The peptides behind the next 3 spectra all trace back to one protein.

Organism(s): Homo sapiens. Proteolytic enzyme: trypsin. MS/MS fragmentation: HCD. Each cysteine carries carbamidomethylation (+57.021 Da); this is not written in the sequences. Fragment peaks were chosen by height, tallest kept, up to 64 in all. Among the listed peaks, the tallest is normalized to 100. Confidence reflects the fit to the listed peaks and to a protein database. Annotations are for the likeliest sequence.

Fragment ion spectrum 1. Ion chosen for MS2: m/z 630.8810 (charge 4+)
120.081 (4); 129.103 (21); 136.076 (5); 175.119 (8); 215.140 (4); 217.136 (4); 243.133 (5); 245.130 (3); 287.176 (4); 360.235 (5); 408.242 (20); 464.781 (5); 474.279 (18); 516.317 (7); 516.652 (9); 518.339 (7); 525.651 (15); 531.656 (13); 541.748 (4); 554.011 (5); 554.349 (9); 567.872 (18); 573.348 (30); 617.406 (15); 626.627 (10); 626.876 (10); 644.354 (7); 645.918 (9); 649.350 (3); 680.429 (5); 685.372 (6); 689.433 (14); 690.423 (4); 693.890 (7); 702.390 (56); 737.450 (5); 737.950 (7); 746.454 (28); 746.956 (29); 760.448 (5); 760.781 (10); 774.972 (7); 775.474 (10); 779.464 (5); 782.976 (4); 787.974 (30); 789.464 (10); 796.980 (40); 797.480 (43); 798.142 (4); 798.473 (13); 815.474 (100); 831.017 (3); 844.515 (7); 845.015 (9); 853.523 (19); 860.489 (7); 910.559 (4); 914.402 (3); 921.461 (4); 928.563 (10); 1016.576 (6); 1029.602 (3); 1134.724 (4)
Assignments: 175.119 (y(1) +R), 360.235 (y(3) +GK), 474.279 (y(4) +N), 573.348 (y(5) +V), 287.176 (y(5)++), 702.390 (y(6) +E), 815.474 (y(7) +I), 408.242 (y(7)++), 928.563 (y(8) +I), 464.781 (y(8)++), 1029.602 (y(9) +T), 644.354 (y(12)++ +GSN), 693.890 (y(13)++ +V), 760.448 (y(21)+++), 798.142 (y(22)+++ +I), 518.339 (b(9)++), 567.872 (b(10)++ +V), 617.406 (b(11)++ +V), 645.918 (b(12)++ +G), 689.433 (b(13)++ +S), 746.454 (b(14)++ +N), 796.980 (b(15)++ +T), 531.656 (b(15)+++), 853.523 (b(16)++ +I), 680.429 (b(13)-H2O++), 737.450 (b(14)-H2O++), 787.974 (b(15)-H2O++), 844.515 (b(16)-H2O++), 845.015 (b(16)-NH3++), 626.627 (prec-NH3++++), 215.140 (int. TI), 243.133 (int. IE), 626.876 (prec-NH3++++ isotope), 737.950 (b(14)-H2O++ isotope), 746.956 (b(14)++ isotope), 760.781 (y(21)+++ isotope), 797.480 (b(15)++ isotope)
Possible identities:
1) KIKDRLPLAVVGSNTIIEVNGKR, 0.99

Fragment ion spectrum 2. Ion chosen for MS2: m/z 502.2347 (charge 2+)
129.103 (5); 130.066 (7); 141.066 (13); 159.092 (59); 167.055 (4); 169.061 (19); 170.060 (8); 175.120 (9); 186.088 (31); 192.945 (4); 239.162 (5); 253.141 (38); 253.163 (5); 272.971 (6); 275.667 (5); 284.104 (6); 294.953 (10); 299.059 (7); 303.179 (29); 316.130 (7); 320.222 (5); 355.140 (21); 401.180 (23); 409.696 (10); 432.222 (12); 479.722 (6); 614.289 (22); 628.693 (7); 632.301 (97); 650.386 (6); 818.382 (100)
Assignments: 175.120 (y(1) +R), 303.179 (y(2) +Q), 432.222 (y(3) +Q(+0.98)), 632.301 (y(5) +EA), 818.382 (y(6) +W), 409.696 (y(6)++), 186.088 (b(2) +AN), 614.289 (y(5)-H2O), 401.180 (y(6)-NH3++), 169.061 (b(2)-NH3), 355.140 (b(3)-NH3), 316.130 (int. WE), 159.092 (Imm-W)
Possible identities:
1) ANWEAQ(+0.98)QR, 0.95
2) ANWEAQQ(+0.98)R, 0.05

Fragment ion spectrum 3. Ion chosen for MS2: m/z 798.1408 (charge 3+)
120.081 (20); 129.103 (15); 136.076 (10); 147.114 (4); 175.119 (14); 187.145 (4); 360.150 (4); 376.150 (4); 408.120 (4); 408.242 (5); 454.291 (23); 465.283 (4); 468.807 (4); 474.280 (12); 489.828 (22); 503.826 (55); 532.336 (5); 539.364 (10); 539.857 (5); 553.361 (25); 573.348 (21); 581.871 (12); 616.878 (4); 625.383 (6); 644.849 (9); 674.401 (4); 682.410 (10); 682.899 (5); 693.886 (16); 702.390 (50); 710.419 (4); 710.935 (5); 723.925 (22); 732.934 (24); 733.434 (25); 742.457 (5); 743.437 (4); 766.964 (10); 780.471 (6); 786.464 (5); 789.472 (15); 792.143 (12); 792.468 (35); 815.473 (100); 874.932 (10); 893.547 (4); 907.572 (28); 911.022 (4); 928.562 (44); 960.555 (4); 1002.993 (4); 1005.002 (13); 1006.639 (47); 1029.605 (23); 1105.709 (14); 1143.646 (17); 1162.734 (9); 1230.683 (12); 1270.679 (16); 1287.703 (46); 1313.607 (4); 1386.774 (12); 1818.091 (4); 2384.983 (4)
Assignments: 175.119 (y(1) +R), 474.280 (y(4) +NGK), 573.348 (y(5) +V), 702.390 (y(6) +E), 815.473 (y(7) +I), 408.242 (y(7)++), 928.562 (y(8) +I), 1029.605 (y(9) +T), 1143.646 (y(10) +N), 1230.683 (y(11) +S), 1287.703 (y(12) +G), 1386.774 (y(13) +V), 693.886 (y(13)++), 907.572 (b(8)), 454.291 (b(8)++), 1006.639 (b(9) +V), 503.826 (b(9)++), 1105.709 (b(10) +V), 553.361 (b(10)++), 1162.734 (b(11) +G), 581.871 (b(11)++), 625.383 (b(12)++ +S), 682.410 (b(13)++ +N), 732.934 (b(14)++ +T), 789.472 (b(15)++ +I), 1270.679 (y(12)-NH3), 616.878 (b(12)-NH3++), 723.925 (b(14)-H2O++), 780.471 (b(15)-H2O++), 792.143 (prec-H2O+++), 792.468 (prec-NH3+++), 360.150 (int. GSNT), 733.434 (b(14)++ isotope)
Possible identities:
1) IKDRLPLAVVGSNTIIEVNGKR, 0.99

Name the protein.
Septin-7 (SEPTIN7, Q16181).

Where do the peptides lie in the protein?
KIKDRLPLAVVGSNTIIEVNGKR (239-261), IKDRLPLAVVGSNTIIEVNGKR (240-261), ANWEAQQR (409-416).

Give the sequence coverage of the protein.
Covered residues: 31/437 (7%).